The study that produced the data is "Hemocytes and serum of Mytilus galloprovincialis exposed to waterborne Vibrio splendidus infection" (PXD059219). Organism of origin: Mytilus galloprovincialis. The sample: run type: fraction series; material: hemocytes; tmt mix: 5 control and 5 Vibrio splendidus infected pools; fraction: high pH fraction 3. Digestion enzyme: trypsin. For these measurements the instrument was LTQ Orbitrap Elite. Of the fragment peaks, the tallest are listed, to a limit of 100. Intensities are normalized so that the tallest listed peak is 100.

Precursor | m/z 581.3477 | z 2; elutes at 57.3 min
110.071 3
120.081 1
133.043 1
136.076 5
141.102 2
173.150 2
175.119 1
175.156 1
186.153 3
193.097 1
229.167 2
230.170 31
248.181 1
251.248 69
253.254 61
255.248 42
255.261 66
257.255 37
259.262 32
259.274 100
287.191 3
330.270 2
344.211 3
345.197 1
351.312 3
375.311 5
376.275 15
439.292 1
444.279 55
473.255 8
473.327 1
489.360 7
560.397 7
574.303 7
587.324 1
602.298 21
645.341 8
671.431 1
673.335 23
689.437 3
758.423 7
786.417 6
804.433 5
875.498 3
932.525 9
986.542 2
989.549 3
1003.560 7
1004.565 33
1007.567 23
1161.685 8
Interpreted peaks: 230.170 [intact tag]; 673.335 [b5+]; 602.298 [b4+]; 376.275 [y1+]; 645.341 [a5+]; 1161.685 [prec+]; 473.255 [b3+]; 758.423 [a6+]; 489.360 [y2+]; 574.303 [a4+]; 560.397 [y3+]; 786.417 [b6+]; 287.191 [b1+]; 689.437 [y4+]; 344.211 [b2+]; 875.498 [y6+]; 671.431 [y4-H2O+]
Possible sequences: {"[TMT6plex]-GGEEAIK[TMT6plex]": 0.90}
Modified residues: a TMT 6/10/11-plex tag on the N-terminus and a TMT 6/10/11-plex tag on K7
Formula: C45[13C]8H90N10[15N]2O16
Intensity explained: 22%
Protein: DnaJ homolog subfamily A member 1 (MGAL_10B072769, A0A8B6BTV6)
Organism: Mytilus galloprovincialis
Residues whose order the peaks leave open: none